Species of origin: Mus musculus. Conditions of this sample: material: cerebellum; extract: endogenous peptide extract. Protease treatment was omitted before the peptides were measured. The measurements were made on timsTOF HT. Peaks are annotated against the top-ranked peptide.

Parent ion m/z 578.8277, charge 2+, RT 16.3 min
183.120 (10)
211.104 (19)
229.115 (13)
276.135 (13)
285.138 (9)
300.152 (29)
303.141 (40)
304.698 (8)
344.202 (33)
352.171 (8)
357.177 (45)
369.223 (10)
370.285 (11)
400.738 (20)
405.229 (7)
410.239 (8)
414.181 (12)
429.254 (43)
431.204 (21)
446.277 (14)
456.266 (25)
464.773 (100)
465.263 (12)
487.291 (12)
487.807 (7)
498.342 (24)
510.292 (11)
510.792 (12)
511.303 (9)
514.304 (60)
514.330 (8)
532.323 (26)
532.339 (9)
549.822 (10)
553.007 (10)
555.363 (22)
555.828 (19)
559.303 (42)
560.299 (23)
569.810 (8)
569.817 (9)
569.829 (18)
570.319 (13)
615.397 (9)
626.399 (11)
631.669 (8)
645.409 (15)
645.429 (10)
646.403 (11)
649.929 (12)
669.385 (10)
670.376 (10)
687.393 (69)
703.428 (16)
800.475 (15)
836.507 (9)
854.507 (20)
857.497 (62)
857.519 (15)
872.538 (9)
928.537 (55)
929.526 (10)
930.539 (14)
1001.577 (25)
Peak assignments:
| m/z | ion |
|---|---|
| 211.104 | b2-H2O |
| 229.115 | b2 |
| 276.135 | internal-QF |
| 300.152 | b3 |
| 303.141 | y2 |
| 344.202 | y5 2+ |
| 357.177 | b4 |
| 400.738 | y6 2+ |
| 414.181 | y3-NH3 |
| 429.254 | y7 2+ |
| 431.204 | y3 |
| 456.266 | y8-NH3 2+ |
| 464.773 | y8 2+ |
| 498.342 | internal-LKKQ |
| 514.304 | y9 2+ |
| 532.323 | internal-KKQF |
| 559.303 | y4 |
| 569.817 | parent-H2O 2+ |
| 570.319 | parent-NH3 2+ |
| 670.376 | y5-NH3 |
| 687.393 | y5 |
| 800.475 | y6 |
| 836.507 | b8-H2O |
| 854.507 | b8 |
| 857.497 | y7 |
| 928.537 | y8 |
| 1001.577 | b9 |
Peptide: (ac)-SVAGLKKQFH (secure)
Elemental formula: C53H85N15O14
Calculated mass: 1155.6400 Da
Precursor mass error: +0.7 ppm
Explained intensity: 67%
Bond coverage: 9 of 9
Neutral mass: 1155.641 Da
Order not shown by the fragments: none